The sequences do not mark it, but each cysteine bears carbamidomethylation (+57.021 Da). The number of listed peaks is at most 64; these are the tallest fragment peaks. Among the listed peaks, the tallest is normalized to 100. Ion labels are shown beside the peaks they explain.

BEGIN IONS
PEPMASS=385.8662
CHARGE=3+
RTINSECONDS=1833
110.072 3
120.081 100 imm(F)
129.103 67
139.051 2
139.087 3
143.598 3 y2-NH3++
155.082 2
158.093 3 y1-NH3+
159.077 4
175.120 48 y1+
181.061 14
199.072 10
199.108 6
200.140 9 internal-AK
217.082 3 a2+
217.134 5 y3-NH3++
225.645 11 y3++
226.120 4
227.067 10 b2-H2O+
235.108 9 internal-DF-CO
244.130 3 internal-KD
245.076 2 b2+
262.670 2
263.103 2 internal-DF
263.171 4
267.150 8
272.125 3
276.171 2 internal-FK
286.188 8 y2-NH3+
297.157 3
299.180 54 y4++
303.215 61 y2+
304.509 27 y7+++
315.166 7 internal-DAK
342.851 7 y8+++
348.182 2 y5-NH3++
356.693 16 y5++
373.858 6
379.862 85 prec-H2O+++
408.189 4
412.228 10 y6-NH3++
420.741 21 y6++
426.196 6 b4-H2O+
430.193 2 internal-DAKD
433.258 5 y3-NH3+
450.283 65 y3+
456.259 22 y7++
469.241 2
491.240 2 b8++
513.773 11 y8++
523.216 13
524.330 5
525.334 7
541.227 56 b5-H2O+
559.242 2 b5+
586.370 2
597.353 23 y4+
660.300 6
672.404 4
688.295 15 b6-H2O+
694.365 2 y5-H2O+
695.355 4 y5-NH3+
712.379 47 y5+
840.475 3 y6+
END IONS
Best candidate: EDAKDFFKR (prob. 99%)
Modified residues: none
Elemental formula: C52H78N14O16
Calculated monoisotopic mass: 1154.5720 Da
Precursor error: +4.1 ppm
Intensity explained: 81%
Backbone bonds with an ion: 8 of 8
Taxon: Homo sapiens
Precursor neutral mass: 1154.577 Da

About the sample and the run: Taxon: Homo sapiens. The fragmentation method was HCD.